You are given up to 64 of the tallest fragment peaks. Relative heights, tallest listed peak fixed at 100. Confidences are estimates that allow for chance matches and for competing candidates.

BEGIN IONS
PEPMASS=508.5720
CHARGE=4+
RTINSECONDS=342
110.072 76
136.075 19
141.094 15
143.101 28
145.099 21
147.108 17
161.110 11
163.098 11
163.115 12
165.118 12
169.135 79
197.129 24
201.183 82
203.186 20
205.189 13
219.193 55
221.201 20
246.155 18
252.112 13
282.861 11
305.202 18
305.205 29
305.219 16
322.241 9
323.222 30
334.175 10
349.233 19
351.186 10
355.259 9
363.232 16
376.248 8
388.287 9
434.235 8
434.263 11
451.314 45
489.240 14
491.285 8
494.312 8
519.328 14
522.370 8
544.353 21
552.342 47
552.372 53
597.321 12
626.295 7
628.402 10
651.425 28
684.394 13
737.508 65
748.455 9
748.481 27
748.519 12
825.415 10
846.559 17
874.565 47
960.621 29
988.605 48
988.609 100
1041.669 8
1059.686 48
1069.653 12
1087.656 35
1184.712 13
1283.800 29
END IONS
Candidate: [iTRAQ8plex]-K[iTRAQ8plex]HNVPVPVTK[iTRAQ8plex]
Confidence: 99%
Modified residues: an iTRAQ 8-plex tag on the N-terminus, an iTRAQ 8-plex tag on K1 and an iTRAQ 8-plex tag on K10; Error: -8.8 ppm; Explained intensity: 36%; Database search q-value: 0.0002; Residues the ladder does not order: none
Fragment assignments: {"451.314": "y1", "552.372": "y2", "651.425": "y3", "748.481": "y4", "737.508": "b1", "874.565": "b2", "988.609": "b3", "363.232": "b4 3+", "1184.712": "b5", "1283.800": "b6", "1069.653": "b4-H2O", "846.559": "a2", "960.621": "a3", "110.072": "immonium H"}

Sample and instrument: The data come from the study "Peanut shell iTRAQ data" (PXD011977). Organism(s): Arachis hypogaea. Peptides were generated by digestion with trypsin. Spectrometer: TripleTOF 5600.